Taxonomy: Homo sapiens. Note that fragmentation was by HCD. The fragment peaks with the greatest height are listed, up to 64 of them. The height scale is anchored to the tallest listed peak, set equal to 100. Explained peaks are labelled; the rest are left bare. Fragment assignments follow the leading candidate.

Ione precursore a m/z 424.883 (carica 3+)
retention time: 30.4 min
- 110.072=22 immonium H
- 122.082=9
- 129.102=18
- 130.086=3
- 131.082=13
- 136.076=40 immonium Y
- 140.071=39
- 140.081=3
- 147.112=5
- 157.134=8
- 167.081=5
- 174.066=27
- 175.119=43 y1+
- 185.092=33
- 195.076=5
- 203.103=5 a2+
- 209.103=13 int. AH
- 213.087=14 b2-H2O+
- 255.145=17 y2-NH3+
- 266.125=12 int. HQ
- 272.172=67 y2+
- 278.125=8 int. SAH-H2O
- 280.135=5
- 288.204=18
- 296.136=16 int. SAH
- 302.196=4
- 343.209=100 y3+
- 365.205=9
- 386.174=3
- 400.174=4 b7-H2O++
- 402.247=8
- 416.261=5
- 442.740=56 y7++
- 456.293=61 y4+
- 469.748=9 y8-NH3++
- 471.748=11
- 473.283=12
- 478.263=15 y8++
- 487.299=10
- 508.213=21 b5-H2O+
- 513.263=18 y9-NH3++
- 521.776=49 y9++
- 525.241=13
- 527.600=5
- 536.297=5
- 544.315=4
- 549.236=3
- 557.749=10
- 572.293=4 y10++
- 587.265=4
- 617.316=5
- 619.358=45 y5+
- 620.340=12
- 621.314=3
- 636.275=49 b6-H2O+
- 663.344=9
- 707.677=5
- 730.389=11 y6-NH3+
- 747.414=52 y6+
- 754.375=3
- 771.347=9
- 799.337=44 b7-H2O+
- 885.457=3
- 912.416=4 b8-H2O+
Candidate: Q[Deamidated]TSAHQYLAPR
Certainty: near certain
PTMs: deamidation on Q1
Share of listed intensity explained: 70%
Cleavages seen: 10 of 10
Protein match: NAD(P)H pyrophosphatase NUDT13, mitochondrial (NUDT13, Q86X67)
Protein's organism: Homo sapiens
Observed mass: 1271.627 Da
Order not fixed by the main ion series: none